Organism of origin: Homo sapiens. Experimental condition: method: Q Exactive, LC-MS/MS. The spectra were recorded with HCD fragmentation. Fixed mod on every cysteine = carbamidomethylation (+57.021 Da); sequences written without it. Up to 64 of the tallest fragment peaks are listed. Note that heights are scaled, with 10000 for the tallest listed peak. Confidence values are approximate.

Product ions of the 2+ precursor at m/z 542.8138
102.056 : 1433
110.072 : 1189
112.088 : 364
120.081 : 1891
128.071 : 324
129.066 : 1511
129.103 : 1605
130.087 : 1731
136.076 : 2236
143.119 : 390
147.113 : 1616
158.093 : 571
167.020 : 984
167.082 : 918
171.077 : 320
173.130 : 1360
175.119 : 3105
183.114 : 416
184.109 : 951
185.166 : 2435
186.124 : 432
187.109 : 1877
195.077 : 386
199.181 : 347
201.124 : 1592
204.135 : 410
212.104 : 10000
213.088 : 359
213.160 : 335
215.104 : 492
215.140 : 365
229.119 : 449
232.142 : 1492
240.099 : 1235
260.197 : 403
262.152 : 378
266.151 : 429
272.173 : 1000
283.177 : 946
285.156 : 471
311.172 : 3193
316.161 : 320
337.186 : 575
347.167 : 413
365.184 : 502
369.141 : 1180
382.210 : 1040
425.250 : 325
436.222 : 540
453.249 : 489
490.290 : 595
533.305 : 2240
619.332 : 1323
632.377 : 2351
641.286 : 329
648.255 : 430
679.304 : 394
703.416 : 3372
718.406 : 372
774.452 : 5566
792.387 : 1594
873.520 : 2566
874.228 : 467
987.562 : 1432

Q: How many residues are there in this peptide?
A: Peptide length = 11 residues.

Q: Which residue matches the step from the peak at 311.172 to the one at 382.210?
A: Measured gap 71.038 versus residue mass 71.037: a match to alanine (A).

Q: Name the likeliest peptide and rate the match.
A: PNVAAVSITGR 99%

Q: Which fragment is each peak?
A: immonium R-NH3 112.09; y1-NH3 158.09; int(SI-CO) 173.13; y1 175.12; int(SI-H2O) 183.11; a2 184.11; int(VS) 187.11; b2-NH3 195.08; int(SI) 201.12; b2 212.10; int(IT) 215.14; y2 232.14; a3 283.18; int(NVA) 285.16; b3 311.17; y3-NH3 316.16; b4-NH3 365.18; b4 382.21; a5 425.25; b5-NH3 436.22; b5 453.25; y5 533.31; y6 632.38; y7 703.42; y8 774.45; y9 873.52; y10 987.56